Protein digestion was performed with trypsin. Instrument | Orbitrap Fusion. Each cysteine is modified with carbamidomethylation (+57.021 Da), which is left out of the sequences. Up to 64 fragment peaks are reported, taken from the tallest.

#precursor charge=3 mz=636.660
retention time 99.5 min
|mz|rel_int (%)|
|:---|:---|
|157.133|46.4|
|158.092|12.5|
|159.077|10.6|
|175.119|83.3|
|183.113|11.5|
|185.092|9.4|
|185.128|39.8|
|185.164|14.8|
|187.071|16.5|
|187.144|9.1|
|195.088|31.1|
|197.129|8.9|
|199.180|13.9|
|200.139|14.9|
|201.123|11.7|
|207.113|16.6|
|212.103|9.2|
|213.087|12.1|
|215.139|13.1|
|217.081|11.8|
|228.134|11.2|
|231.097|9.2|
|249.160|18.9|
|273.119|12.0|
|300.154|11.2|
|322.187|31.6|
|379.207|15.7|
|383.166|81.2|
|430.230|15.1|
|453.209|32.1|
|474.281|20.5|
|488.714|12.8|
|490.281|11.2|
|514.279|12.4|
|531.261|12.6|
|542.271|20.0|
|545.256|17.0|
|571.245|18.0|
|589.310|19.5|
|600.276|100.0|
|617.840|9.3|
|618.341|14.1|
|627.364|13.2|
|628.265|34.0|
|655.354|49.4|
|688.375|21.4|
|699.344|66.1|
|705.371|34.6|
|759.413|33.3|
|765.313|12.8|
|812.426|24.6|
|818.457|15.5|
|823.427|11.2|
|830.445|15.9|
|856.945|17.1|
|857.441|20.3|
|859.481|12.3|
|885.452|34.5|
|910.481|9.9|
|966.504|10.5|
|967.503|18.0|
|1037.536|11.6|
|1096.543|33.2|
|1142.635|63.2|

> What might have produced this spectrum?
YIQHLPSAGELVFYDR (99%)

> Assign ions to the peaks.
  175.12 y_1
  453.21 y_3
  600.28 y_4
  699.34 y_5
  812.43 y_6
  542.27 b_4
  655.35 b_5
  910.48 b_8
  967.50 b_9
  1096.54 b_10
  158.09 y_1-17
  273.12 y_2-17
  249.16 a_2
  514.28 a_4
  627.36 a_5
  300.15 int GEL
  379.21 int IQH

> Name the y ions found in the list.
y1, y3, y4, y5 and y6.